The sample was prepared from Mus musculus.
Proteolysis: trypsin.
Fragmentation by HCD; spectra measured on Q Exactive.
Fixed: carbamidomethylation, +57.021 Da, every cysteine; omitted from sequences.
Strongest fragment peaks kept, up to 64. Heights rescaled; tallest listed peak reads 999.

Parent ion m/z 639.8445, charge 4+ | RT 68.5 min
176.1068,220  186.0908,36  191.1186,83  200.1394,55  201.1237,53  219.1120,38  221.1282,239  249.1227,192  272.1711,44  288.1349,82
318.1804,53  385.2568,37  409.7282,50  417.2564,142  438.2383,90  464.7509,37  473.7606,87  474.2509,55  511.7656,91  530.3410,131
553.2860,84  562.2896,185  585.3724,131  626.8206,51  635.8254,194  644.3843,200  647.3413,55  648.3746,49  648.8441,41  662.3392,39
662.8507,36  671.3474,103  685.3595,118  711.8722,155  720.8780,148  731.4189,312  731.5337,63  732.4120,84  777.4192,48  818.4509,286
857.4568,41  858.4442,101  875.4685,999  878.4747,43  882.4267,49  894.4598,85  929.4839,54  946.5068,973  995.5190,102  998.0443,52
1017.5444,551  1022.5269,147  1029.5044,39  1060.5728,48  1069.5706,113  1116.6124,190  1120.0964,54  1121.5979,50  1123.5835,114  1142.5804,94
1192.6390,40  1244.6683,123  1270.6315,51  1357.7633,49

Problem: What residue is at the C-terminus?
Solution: Arginine, i.e. R.

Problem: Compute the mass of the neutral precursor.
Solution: In daltons, 2555.349, from (m/z − 1.00728) × 4.

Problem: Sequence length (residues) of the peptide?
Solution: Residue count: 24.

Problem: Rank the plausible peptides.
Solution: VAFTGSTEVGHLIQVAAGSSNLK(+114.04)R (99%)

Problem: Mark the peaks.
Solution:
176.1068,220 [n/a]  186.0908,36 [n/a]  191.1186,83 [int(AF-CO)]  200.1394,55 [n/a]  201.1237,53 [n/a]  219.1120,38 [int(AF)]  221.1282,239 [int(FT-CO)]  249.1227,192 [int(FT)]  272.1711,44 [n/a]  288.1349,82 [n/a]
318.1804,53 [b3]  385.2568,37 [n/a]  409.7282,50 [y6++]  417.2564,142 [y2]  438.2383,90 [y7++]  464.7509,37 [y8-H2O++]  473.7606,87 [y8++]  474.2509,55 [n/a]  511.7656,91 [n/a]  530.3410,131 [y3]
553.2860,84 [n/a]  562.2896,185 [n/a]  585.3724,131 [n/a]  626.8206,51 [n/a]  635.8254,194 [n/a]  644.3843,200 [y4]  647.3413,55 [n/a]  648.3746,49 [n/a]  648.8441,41 [n/a]  662.3392,39 [n/a]
662.8507,36 [n/a]  671.3474,103 [n/a]  685.3595,118 [n/a]  711.8722,155 [b14-H2O++]  720.8780,148 [b14++]  731.4189,312 [y5]  731.5337,63 [n/a]  732.4120,84 [n/a]  777.4192,48 [n/a]  818.4509,286 [y6]
857.4568,41 [y7-H2O]  858.4442,101 [y7-NH3]  875.4685,999 [y7]  878.4747,43 [n/a]  882.4267,49 [n/a]  894.4598,85 [n/a]  929.4839,54 [y8-NH3]  946.5068,973 [y8]  995.5190,102 [n/a]  998.0443,52 [n/a]
1017.5444,551 [y9]  1022.5269,147 [n/a]  1029.5044,39 [n/a]  1060.5728,48 [y20-H2O++]  1069.5706,113 [y20++]  1116.6124,190 [y10]  1120.0964,54 [y21++]  1121.5979,50 [n/a]  1123.5835,114 [n/a]  1142.5804,94 [n/a]
1192.6390,40 [n/a]  1244.6683,123 [y11]  1270.6315,51 [n/a]  1357.7633,49 [y12]

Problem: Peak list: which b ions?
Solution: b3 and b14.

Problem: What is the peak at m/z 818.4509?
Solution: The identity of the m/z 818.4509 peak is y6: the last 6 residues (SSNLKR), charge 1+.

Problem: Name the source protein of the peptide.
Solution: Aldehyde dehydrogenase, mitochondrial (Aldh2, P47738), residues 260 to 283.

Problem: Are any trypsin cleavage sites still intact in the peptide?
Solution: It has none.